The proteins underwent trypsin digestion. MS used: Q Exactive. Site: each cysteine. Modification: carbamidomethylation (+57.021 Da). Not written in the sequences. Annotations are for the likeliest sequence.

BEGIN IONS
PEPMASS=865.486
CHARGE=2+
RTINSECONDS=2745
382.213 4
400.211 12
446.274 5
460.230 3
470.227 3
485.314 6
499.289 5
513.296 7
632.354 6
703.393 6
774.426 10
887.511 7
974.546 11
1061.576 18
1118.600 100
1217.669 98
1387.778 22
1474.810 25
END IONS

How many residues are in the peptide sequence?
18 amino acid residues.

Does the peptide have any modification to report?
No, none to report.

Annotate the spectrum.
446.274 → y_4
632.354 → y_5
703.393 → y_6
774.426 → y_7
887.511 → y_8
974.546 → y_9
1061.576 → y_10
1118.600 → y_11
1217.669 → y_12
1387.778 → y_14
1474.810 → y_15
382.213 → b_5-H2O

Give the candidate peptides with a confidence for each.
AAISGIVGSSLAAWITGR
ID confidence: firm

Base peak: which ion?
m/z: 1118.600 | Ion: y_11 | Description: the last 11 residues (GSSLAAWITGR), charge 1+

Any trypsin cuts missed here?
No missed cleavages.

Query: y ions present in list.
y4, y5, y6, y7, y8, y9, y10, y11, y12, y14 and y15.